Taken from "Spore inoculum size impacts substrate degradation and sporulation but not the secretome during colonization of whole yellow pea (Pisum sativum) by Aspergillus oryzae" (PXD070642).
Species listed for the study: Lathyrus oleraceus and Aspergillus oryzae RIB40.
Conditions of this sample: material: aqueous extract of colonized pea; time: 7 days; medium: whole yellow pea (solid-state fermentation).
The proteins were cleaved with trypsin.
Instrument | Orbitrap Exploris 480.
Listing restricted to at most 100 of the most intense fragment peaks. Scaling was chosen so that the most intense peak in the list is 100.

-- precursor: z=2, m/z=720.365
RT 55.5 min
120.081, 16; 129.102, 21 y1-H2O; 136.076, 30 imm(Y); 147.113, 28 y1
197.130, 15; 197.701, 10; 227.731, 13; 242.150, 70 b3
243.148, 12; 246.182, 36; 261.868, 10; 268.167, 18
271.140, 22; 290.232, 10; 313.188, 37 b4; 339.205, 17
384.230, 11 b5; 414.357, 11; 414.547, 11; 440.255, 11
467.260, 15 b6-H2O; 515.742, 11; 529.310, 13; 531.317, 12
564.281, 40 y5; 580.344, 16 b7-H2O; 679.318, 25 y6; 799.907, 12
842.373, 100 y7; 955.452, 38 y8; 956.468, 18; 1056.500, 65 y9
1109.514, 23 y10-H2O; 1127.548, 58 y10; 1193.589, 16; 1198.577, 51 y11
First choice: GAIAATIYDGSSWK
Estimated confidence: 0.99
Not ruled out: -
Elemental formula: C65H98N16O21
Calculated mass: 1438.7092 Da
Backbone bonds with an ion: 8 of 13
Cleavage: one end was not made by the enzyme
Order not fixed by the main ion series: G1-I3, G10-W13